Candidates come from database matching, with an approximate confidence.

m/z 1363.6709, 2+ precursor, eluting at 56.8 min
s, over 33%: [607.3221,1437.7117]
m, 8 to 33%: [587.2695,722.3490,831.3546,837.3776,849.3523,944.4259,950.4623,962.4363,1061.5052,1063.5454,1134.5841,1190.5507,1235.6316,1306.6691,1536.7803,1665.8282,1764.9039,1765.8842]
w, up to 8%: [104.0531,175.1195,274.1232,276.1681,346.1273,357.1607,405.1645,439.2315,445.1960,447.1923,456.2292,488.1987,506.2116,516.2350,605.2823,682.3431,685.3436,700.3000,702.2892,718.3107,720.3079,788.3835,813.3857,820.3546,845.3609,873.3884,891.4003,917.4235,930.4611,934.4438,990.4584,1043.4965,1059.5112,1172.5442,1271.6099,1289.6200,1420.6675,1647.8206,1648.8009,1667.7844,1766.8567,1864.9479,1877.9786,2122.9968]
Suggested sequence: AAMMTVDELVEVMATAIIDDPAYTR (0.99)
Theoretical neutral mass: 2725.3013 Da; Precursor error: +9.5 ppm; Matched intensity: 85%; Bond coverage: 21 of 24; Protein: phosphoenolpyruvate--glycerone phosphotransferase (DVU_0979, Q72DF0); Taxon: Nitratidesulfovibrio vulgaris; Residues the ladder does not order: A1-M3, P21-A22
Assigned peaks: 607.3221: y5, 1437.7117: y13, 1306.6691: y12, 950.4623: y8, 1235.6316: y11, 722.3490: y6, 1063.5454: y9, 1134.5841: y10, 1665.8282: y15, 837.3776: y7, 962.4363: b9, 1536.7803: y14, 587.2695: b6-H2O, 849.3523: b8, 944.4259: b9-H2O, 1190.5507: b11, 1764.9039: y16, 1061.5052: b10, 1289.6200: b12, 488.1987: b5-H2O, 274.1232: b3, 1043.4965: b10-H2O, 720.3079: b7, 506.2116: b5, 276.1681: y2, 605.2823: b6, 175.1195: y1, 439.2315: y3, 1172.5442: b11-H2O, 104.0531: Imm-M, 405.1645: b4, 1877.9786: y17, 1271.6099: b12-H2O, 1420.6675: b13, 445.1960: internal-TVDE, 820.3546: y7-NH3, 447.1923: internal-MTVD, 934.4438: a9, 1647.8206: y15-H2O, 1648.8009: y15-NH3

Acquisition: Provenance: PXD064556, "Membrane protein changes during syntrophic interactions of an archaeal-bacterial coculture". The study's record names Nitratidesulfovibrio vulgaris str. Hildenborough and Methanococcus maripaludis S2. Experimental condition: material: whole cells; medium: CCMA medium, anaerobic, 37 °C; time: stationary phase. Digestion: trypsin. Fragmentation was carried out by HCD, with Orbitrap Exploris 480 as the instrument.